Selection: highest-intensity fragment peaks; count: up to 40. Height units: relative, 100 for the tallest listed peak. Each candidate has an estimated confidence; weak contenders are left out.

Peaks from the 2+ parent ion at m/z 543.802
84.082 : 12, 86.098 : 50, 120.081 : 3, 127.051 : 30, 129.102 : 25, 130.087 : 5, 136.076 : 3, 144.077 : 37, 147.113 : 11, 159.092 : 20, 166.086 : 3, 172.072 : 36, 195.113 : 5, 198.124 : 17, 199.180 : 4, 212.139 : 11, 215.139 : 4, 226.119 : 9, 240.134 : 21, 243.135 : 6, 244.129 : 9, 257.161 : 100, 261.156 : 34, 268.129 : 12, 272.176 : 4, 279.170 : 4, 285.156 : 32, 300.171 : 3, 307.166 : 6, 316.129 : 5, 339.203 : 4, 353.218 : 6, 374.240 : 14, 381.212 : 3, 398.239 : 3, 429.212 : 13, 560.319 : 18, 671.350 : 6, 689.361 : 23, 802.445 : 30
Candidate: (+57.02)-NLIEWLNK
Estimated confidence: high, 85%
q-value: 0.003
Species: Homo sapiens
Explained peaks: [(84.082, "Imm-K-NH3"), (86.098, "Imm-L/I"), (129.102, "y1-H2O+"), (130.087, "y1-NH3+"), (144.077, "a1+"), (147.113, "y1+"), (159.092, "Imm-W"), (172.072, "b1+"), (215.139, "int. IE-CO"), (243.135, "int. IE"), (244.129, "y2-NH3+"), (257.161, "a2+"), (261.156, "y2+"), (268.129, "b2-NH3+"), (272.176, "int. WL-CO"), (285.156, "b2+"), (300.171, "int. WL"), (316.129, "int. EW"), (374.240, "y3+"), (381.212, "b3-NH3+"), (398.239, "b3+"), (429.212, "int. IEW"), (560.319, "y4+"), (671.350, "y5-H2O+"), (689.361, "y5+"), (802.445, "y6+")]

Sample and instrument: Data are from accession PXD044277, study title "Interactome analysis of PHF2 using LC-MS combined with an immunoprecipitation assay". The sample material stems from Homo sapiens. The sample: strain: HepG2; material: cells; genotype: overexpression of Flag/SBP-tagged PHF2; extract: anti-Flag affinity pull-down; treatment: bait: Flag/SBP-PHF2. Protein cleavage by trypsin. These are HCD spectra acquired on Q Exactive.